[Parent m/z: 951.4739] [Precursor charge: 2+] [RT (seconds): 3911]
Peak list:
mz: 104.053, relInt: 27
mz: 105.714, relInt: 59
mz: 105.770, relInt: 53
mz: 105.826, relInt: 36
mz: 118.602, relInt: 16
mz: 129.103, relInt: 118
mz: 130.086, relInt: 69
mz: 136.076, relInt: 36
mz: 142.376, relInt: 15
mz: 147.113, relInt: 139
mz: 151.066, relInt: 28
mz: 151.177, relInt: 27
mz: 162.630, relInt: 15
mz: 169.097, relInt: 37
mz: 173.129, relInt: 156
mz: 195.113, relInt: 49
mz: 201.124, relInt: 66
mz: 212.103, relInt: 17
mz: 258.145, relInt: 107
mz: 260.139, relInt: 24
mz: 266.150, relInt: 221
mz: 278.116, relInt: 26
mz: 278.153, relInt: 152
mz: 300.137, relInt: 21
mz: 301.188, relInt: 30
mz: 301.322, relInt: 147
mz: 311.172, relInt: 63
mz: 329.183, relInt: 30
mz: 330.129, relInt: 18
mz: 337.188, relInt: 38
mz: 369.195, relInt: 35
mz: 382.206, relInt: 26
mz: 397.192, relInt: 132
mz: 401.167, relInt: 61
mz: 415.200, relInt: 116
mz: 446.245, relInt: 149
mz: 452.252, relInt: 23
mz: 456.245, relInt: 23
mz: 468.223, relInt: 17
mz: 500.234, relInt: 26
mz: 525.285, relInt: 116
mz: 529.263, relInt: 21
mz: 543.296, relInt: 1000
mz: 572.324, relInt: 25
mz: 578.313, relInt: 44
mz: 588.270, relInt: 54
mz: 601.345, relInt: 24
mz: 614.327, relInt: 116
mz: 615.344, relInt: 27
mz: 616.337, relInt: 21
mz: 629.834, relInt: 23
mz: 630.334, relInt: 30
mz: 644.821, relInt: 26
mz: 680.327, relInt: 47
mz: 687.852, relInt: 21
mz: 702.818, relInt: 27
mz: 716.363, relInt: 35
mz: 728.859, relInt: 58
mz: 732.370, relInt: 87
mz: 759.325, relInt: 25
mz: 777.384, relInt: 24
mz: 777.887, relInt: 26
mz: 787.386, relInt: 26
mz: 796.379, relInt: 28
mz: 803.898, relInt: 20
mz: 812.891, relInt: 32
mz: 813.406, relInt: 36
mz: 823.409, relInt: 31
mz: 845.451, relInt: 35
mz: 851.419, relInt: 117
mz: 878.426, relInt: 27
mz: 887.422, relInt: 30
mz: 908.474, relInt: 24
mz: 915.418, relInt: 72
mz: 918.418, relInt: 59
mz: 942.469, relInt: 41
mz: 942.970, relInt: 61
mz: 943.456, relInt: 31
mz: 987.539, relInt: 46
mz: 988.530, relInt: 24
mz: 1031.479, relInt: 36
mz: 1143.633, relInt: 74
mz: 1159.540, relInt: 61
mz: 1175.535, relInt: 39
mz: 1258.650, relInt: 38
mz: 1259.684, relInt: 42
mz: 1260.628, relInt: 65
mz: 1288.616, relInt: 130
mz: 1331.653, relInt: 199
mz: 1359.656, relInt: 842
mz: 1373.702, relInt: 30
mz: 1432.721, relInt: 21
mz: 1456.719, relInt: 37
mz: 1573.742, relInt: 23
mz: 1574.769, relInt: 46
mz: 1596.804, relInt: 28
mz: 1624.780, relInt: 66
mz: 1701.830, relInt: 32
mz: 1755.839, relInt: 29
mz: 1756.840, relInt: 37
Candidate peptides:
#1 SIGAAEDDRPYLAPPAMK (very high)
Modified residues: none | Molecular formula: C83H132N22O27S | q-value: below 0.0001 | Neutral mass: 1900.933 Da
Assignments: imm(M) 104.053 | y(1)-H2O 129.103 | y(1)-NH3 130.086 | imm(Y) 136.076 | y(1) 147.113 | internal AP 169.097 | a(2) 173.129 | internal PP 195.113 | b(2) 201.124 | b(3) 258.145 | internal APP 266.150 | y(2) 278.153 | internal PAM 300.137 | a(4) 301.188 | b(4)-H2O 311.172 | b(4) 329.183 | internal APPA 337.188 | b(5)-H2O 382.206 | internal PPAM 397.192 | y(4) 446.245 | b(6) 529.263 | y(5) 543.296 | y(10)(2+) 572.324 | b(11)(2+) 588.270 | y(6) 614.327 | y(11)(2+) 629.834 | y(11)(2+)+i 630.334 | b(12)(2+) 644.821 | b(13)(2+) 680.327 | b(14)(2+) 728.859 | b(8) 759.325 | b(15)(2+) 777.384 | b(15)(2+)+i 777.887 | y(14)(2+) 787.386 | b(16)-H2O(2+) 803.898 | b(16)(2+) 812.891 | y(16)(2+) 851.419 | b(17)(2+) 878.426 | a(9) 887.422 | b(9) 915.418 | precursor-H2O(2+) 942.469 | precursor-NH3(2+) 942.970 | y(9) 987.539 | y(10) 1143.633 | b(11) 1175.535 | y(11) 1258.650 | a(12) 1260.628 | b(12) 1288.616 | a(13) 1331.653 | b(13) 1359.656 | y(12) 1373.702 | b(14) 1456.719 | a(16) 1596.804 | b(16) 1624.780 | y(16) 1701.830 | b(17) 1755.839 | b(17)+i 1756.840

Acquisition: Sample species: Mus musculus. Digested with trypsin. Fragmentation: HCD; instrument: Q Exactive HF.